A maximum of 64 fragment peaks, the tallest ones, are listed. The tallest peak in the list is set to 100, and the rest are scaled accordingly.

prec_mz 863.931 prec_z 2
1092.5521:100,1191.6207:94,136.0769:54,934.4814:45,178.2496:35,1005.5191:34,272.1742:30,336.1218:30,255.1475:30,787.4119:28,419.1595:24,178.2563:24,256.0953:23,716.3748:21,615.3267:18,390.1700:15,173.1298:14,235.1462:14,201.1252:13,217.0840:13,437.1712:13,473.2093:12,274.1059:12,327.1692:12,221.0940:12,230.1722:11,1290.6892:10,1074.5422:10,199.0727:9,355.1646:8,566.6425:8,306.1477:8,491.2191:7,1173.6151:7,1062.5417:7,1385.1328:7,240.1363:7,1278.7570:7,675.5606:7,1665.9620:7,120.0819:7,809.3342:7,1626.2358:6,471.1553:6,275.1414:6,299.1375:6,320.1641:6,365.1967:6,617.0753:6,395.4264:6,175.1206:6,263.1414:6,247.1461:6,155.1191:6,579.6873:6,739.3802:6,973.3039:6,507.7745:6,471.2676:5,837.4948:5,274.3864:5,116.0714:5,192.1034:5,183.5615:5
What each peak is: 120.0819 -> immonium F, 136.0769 -> immonium Y, 173.1298 -> TV-CO internal, 175.1206 -> y1, 199.0727 -> DT-H2O internal, 201.1252 -> TV internal, 217.0840 -> DT internal, 221.0940 -> b2, 255.1475 -> y2-NH3, 256.0953 -> GDT-H2O internal, 272.1742 -> y2, 274.1059 -> GDT internal, 306.1477 -> SAF internal, 320.1641 -> FAT internal, 336.1218 -> b3, 419.1595 -> b4-H2O, 437.1712 -> b4, 471.2676 -> y4, 615.3267 -> y6, 716.3748 -> y7, 787.4119 -> y8, 934.4814 -> y9, 1005.5191 -> y10, 1074.5422 -> y11-H2O, 1092.5521 -> y11, 1173.6151 -> y12-H2O, 1191.6207 -> y12, 1290.6892 -> y13
Suggested sequence: YGDTVVSAFATGSAQPR
How sure: firm, 99%
Alternatives: none
Modified residues: none; Calculated monoisotopic mass: 1725.8322 Da; Intensity explained: 69%; Bonds covered: 13 of 16; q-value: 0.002; Taxon: Desulfitobacterium hafniense; Neutral mass: 1725.847 Da; Order not shown by the fragments: Y1-G2, G12-S13, A14-Q15

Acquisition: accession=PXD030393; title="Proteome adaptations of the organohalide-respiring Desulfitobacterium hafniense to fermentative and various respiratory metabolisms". The sample is from Desulfitobacterium hafniense DCB-2. Sample conditions: strain: DCB-2; material: cells; extract: OFF-Gel peptide fraction; fraction: 05. Digest: trypsin. Tandem mass spectra were obtained on Orbitrap Fusion Lumos by means of HCD fragmentation.